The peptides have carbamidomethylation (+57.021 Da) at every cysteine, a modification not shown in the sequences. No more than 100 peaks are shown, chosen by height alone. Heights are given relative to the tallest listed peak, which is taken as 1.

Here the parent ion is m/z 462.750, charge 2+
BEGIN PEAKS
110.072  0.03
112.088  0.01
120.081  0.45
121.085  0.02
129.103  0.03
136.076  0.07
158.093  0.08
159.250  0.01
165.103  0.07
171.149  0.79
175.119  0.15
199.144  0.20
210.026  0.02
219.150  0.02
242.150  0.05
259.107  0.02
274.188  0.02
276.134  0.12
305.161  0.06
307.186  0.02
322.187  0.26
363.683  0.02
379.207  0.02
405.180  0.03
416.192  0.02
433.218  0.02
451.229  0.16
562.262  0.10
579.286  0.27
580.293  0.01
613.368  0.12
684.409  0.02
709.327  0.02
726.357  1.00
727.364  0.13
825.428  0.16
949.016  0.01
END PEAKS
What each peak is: 175.12 = y1 +R, 322.19 = y2 +F, 451.23 = y3 +E, 579.29 = y4 +Q, 726.36 = y5 +F, 363.68 = y5^2+, 825.43 = y6 +V, 199.14 = b2 +VV, 158.09 = y1-NH3, 305.16 = y2-NH3, 433.22 = y3-H2O, 562.26 = y4-NH3, 709.33 = y5-NH3, 171.15 = a2, 276.13 = FQ internal, 405.18 = FQE internal, 112.09 = imm(R-NH3), 120.08 = imm(F), 121.09 = imm(F) isotope, 580.29 = y4 isotope, 727.36 = y5 isotope
Peptide: VVFQEFR
Reliability: near certain, 99%
Intensity explained: 88%; Observed mass: 923.485 Da; Order not fixed by the main ion series: none

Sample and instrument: This sample is of Homo sapiens origin. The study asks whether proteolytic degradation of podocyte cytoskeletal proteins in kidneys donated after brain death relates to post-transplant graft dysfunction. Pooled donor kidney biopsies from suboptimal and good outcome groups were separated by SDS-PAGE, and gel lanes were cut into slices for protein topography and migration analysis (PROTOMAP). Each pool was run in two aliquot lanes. Recorded for this sample: run type: fraction series; material: kidney cortex biopsy, pooled; fraction: gel slice 04. Enzymatic digestion was performed using trypsin. Mass spectrometer: Q Exactive HF.